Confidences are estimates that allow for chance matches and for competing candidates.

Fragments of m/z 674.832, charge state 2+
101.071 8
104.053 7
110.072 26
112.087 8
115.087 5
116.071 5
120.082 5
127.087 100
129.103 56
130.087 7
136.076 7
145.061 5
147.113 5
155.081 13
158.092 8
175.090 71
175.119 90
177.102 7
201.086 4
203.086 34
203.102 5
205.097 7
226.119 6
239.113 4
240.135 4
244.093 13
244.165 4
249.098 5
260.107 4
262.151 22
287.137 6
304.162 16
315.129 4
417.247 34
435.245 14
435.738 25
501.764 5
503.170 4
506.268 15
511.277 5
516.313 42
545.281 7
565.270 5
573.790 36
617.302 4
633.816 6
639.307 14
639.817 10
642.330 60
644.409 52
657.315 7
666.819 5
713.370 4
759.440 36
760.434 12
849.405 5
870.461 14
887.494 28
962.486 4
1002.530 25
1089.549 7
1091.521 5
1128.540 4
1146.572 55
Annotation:
101.071  immonium Q
104.053  immonium M
112.087  immonium R-NH3
145.061  internal GS
158.092  y1-NH3
175.090  a2
175.119  y1
203.086  b2
244.093  internal DQ
260.107  b3
287.137  y2-NH3
304.162  y2
417.247  y3
435.245  y7-H2O++
435.738  y7-NH3++
501.764  y8++
516.313  y4
545.281  y9++
565.270  y10-NH3++
573.790  y10++
639.307  y11++
644.409  y5
759.440  y6
870.461  y7-NH3
887.494  y7
1002.530  y8
1089.549  y9
1146.572  y10
Rank 1: AMGSDQDKVIER (high, 99%)
Modified residues: none | Backbone bonds with an ion: 11 of 11 | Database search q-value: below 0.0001 | Source protein: Elongation factor 3 (NCU09903, Q7S0E4) | Precursor neutral mass: 1347.649 Da | Order taken from the database: none

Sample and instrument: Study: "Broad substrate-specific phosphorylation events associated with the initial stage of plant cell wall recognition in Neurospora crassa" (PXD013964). The sample originates from Neurospora crassa. Conditions of this sample: strain: FGSC 2489; genotype: wild type; medium: Vogel's salts, pre-grown on 2% sucrose; treatment: D-galacturonic acid + L-rhamnose; dose: 1 mM each; time: 2 minute. Proteolysis: trypsin. The experiment used Q Exactive as its mass spectrometer.